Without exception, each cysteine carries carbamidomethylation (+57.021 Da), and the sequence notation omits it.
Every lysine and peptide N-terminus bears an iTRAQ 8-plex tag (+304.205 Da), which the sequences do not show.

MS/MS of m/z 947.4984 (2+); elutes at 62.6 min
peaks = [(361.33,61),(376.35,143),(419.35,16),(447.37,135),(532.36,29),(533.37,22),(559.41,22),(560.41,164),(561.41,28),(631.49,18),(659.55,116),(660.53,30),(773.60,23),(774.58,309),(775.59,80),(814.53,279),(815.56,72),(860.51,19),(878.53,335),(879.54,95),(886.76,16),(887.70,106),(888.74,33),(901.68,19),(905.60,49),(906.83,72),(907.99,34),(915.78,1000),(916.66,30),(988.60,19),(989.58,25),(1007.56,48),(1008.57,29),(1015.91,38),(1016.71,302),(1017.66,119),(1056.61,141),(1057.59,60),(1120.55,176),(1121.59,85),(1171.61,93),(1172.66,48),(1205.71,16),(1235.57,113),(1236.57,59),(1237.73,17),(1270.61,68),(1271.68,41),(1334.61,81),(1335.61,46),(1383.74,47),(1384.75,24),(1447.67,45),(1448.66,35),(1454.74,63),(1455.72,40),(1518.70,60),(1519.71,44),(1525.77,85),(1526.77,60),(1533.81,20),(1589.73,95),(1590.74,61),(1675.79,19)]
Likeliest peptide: AALVDLEPGTM[+15.9949]DSVR - 99%
Modified residues: oxidation on M11
Chemical formula: C73[13C]7H136N21[15N]O28S
Precursor error: +0.1 ppm
Share of listed intensity explained: 53%
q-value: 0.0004
Protein: Tubulin beta chain (Tubb6, A6IXU7)
Position in protein: 63-77
Observed mass: 1892.982 Da
Order not fixed by the main ion series: P8-D12, S13-R15
Annotated peaks: 878.53: y8, 774.58: b5, 1016.71: b7, 1120.55: y10, 560.41: b3, 376.35: b1, 447.37: b2, 1017.66: b7 M+1, 659.55: b4, 1235.57: y11, 887.70: b6, 879.54: y8 M+1, 1121.59: y10 M+1, 1334.61: y12, 775.59: b5 M+1, 361.33: y3, 1518.70: y14, 1236.57: y11 M+1, 1007.56: y9, 1335.61: y12 M+1, 1447.67: y13, 1519.71: y14 M+1, 1448.66: y13 M+1, 888.74: b6 M+1, 660.53: b4 M+1, 1008.57: y9 M+1, 532.36: a3, 561.41: b3 M+1, 989.58: y9-H2O, 1533.81: b12, 860.51: y8-H2O, 631.49: a4, 419.35: a2

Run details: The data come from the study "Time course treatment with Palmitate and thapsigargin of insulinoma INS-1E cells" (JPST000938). Sample organism: Rattus rattus. enzyme=trypsin. Tandem mass spectra were obtained on LTQ Orbitrap Velos by means of CID fragmentation. MS2 resolution: low (0.5 m/z tolerance).